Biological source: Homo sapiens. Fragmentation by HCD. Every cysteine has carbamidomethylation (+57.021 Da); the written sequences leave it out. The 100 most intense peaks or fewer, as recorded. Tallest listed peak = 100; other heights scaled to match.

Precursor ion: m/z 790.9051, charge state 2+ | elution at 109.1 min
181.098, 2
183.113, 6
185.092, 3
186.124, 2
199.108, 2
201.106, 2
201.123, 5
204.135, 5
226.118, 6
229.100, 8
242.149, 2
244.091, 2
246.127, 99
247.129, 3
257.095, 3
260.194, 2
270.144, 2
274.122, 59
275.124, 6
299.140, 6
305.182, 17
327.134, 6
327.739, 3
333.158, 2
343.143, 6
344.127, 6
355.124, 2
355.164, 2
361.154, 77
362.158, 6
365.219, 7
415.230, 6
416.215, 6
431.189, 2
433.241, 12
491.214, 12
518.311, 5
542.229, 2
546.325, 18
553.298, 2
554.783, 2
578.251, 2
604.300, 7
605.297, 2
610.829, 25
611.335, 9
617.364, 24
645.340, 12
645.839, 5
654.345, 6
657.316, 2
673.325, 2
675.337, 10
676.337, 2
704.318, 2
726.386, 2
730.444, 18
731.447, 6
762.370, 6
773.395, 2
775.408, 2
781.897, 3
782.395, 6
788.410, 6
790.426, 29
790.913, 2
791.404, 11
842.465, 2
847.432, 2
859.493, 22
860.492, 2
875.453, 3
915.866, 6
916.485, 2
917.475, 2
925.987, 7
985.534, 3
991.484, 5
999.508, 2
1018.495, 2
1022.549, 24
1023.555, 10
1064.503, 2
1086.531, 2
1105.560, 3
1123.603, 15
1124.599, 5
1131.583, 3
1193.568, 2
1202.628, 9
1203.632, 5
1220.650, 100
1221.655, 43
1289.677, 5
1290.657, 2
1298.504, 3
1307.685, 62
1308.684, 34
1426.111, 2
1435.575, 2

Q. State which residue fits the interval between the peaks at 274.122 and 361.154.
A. Difference 87.032, in line with serine (S) (residue mass 87.032).

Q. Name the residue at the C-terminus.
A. That is lysine (K).

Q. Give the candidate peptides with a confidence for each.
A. CLSPTYELALQTGK (confidence 99%)

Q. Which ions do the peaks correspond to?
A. 1220.650 y11 | 246.127 a2 | 361.154 b3 | 1307.685 y12 | 274.122 b2 | 1221.655 y11 isotope | 1308.684 y12 isotope | 610.829 y11^2+ | 1022.549 y9 | 617.364 y6 | 859.493 y8 | 730.444 y7 | 546.325 y5 | 305.182 y3 | 1123.603 y10 | 433.241 y4 | 491.214 int. PTYE | 645.340 y12-18^2+ | 675.337 int. PTYELA | 1023.555 y9 isotope | 611.335 y11^2+ isotope | 604.300 int. PTYEL | 275.124 b2 isotope | 416.215 y4-17 | 183.113 int. LS-18 | 731.447 y7 isotope | 343.143 b3-18 | 415.230 y4-18 | 362.158 b3 isotope | 782.395 parent-17^2+ | 654.345 y12^2+ | 1289.677 y12-18 | 1124.599 y10 isotope | 201.123 int. LS | 645.839 y12-18^2+ isotope | 204.135 y2 | 247.129 a2 isotope | 781.897 parent-18^2+ | 185.092 int. SP | 860.492 y8 isotope | 1290.657 y12-17 | 553.298 y10-18^2+ | 186.124 y2-18 | 181.098 int. PT-18 | 199.108 int. PT | 333.158 a3 | 842.465 y8-17 | 676.337 int. PTYELA isotope | 242.149 int. LQ

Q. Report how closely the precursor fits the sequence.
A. We calculate m/z 790.9031, so the error is +2.6 ppm.

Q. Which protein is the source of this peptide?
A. ATP-dependent RNA helicase DDX19A (DDX19A, Q9NUU7), residues 166 to 179; it is shared, with other genes numbering 1.

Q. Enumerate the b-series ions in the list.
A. b2 and b3.